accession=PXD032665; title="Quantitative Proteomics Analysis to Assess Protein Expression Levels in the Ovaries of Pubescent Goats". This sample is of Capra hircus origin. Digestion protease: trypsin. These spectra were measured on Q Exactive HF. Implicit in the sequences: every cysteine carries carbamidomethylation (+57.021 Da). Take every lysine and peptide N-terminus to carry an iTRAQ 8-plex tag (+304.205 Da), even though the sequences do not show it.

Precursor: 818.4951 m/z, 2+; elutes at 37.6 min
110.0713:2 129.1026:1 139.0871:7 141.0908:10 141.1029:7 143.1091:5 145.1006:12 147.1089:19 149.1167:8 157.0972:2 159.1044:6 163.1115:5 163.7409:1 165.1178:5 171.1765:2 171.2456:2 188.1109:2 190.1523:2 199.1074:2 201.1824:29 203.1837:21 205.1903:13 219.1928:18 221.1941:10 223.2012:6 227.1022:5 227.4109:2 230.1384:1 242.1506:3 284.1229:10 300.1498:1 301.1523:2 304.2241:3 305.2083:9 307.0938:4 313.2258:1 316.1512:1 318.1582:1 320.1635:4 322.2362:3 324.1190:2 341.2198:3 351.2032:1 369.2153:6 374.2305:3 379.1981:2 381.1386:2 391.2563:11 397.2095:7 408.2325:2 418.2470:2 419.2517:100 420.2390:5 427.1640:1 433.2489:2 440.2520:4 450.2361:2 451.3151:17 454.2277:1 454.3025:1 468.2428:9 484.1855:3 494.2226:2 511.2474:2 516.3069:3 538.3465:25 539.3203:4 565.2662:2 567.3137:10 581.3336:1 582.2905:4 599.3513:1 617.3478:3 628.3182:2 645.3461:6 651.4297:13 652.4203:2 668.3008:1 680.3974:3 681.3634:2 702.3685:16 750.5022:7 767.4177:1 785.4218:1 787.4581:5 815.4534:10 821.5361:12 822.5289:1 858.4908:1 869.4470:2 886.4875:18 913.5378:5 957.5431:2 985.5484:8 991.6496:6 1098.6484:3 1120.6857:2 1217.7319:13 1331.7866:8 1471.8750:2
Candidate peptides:
1) NPEGIAVISK [0.99]
Theoretical neutral mass: 1634.9817 Da
Matched intensity: 51%
Bonds covered: 9 of 9
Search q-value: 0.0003
Measured neutral mass: 1634.976 Da
Stretches of unproven order: none
What each peak is:
199.11 → int. PE-CO
227.10 → int. PE
242.15 → int. GIA
284.12 → int. PEG
305.21 → intact tag
391.26 → a1
419.25 → b1
451.32 → y1
468.24 → int. PEGIA
516.31 → b2
538.35 → y2
567.31 → int. PEGIAV
617.35 → a3
628.32 → b3-NH3
645.35 → b3
651.43 → y3
702.37 → b4
750.50 → y4
787.46 → a5
815.45 → b5
821.54 → y5
858.49 → a6
886.49 → b6
985.55 → b7
991.65 → y7
1098.65 → b8
1120.69 → y8
1217.73 → y9